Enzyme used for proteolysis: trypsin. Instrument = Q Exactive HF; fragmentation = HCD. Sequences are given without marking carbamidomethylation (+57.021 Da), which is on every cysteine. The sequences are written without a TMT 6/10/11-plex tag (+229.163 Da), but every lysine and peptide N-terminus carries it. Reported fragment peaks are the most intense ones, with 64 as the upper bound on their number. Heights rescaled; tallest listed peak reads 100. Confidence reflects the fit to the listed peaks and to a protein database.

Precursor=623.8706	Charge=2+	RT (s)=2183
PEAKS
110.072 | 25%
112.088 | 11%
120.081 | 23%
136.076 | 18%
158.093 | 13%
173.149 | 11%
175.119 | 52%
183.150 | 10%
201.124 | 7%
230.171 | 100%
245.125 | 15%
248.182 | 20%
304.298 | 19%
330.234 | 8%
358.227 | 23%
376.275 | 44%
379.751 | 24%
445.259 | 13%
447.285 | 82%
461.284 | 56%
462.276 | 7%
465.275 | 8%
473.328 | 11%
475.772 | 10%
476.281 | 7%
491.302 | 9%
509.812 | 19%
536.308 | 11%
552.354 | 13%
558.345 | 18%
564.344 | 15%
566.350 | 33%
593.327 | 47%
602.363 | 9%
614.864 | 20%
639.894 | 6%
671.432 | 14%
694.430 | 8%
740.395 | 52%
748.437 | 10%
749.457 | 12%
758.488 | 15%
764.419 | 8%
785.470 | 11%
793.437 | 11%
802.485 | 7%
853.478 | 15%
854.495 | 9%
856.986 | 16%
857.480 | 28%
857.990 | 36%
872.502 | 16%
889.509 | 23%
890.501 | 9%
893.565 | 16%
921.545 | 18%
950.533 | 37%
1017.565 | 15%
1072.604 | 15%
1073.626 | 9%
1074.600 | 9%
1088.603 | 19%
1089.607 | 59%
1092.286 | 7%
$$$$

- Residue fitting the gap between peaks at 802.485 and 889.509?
  For a gap of 87.024, the match is serine (S), with residue mass 87.032.

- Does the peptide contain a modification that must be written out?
  No modifications to list.

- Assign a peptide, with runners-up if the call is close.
  QSILNSLSR 99%

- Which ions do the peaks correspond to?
  230.171: whole tag
175.119: y1
358.227: b1
889.509: y8
614.864: p-H2O^2+
558.345: b3
872.502: b6
245.125: y2-NH3
1072.604: b8
671.432: b4
158.093: y1-NH3
445.259: b2
112.088: imm R-NH3
785.470: b5
854.495: b6-H2O
330.234: a1
802.485: y7
Probably co-isolated: KGNYPLFGCK (3+, m/z 624.37): y1 376.275, y2 536.308, y3 593.327, y4 740.395, b3 758.488, y5 853.478, y6 950.533